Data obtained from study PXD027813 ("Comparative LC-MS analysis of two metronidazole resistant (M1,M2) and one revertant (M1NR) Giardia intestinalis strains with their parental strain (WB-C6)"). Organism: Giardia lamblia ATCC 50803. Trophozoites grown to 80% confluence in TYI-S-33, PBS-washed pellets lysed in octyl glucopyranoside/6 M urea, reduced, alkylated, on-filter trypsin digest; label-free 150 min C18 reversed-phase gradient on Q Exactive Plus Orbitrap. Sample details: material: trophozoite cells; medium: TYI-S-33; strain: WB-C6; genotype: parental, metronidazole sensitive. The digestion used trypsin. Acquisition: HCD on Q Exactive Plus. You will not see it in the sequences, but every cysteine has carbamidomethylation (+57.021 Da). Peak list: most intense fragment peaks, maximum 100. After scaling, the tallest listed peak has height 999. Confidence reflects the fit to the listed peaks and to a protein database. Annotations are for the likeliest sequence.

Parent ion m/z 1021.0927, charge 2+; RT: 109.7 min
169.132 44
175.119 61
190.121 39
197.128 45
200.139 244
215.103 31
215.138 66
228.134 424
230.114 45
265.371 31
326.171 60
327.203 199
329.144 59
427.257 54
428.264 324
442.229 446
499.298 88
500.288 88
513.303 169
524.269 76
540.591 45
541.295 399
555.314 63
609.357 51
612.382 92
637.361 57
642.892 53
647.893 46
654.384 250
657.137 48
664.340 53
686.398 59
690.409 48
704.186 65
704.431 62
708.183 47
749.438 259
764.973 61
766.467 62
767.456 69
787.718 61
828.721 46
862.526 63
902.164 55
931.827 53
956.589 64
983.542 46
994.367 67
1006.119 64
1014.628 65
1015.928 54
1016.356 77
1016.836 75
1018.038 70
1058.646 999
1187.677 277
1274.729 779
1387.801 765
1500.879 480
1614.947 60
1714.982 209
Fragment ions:
ion	m/z
y1	175.119
y4	428.264
y5	499.298
y6	612.382
y7	749.438
y8	862.526
y10	1058.646
y11	1187.677
y12	1274.729
y13	1387.801
y14	1500.879
y16	1714.982
b2	228.134
b3	327.203
b4	442.229
b5	541.295
b6	654.384
b7	767.456
b9	983.542
b5-NH3	524.269
b6-NH3	637.361
a2	200.139
a5	513.303
int. PV-CO	169.132
int. PV	197.128
int. VD	215.103
int. EPV	326.171
int. LVDV	427.257
Candidate: NLVDVILSEPVIHLAPGVR
Conf.: very high, 99%
Calculated mass: 2040.1732 Da
Intensity explained: 79%
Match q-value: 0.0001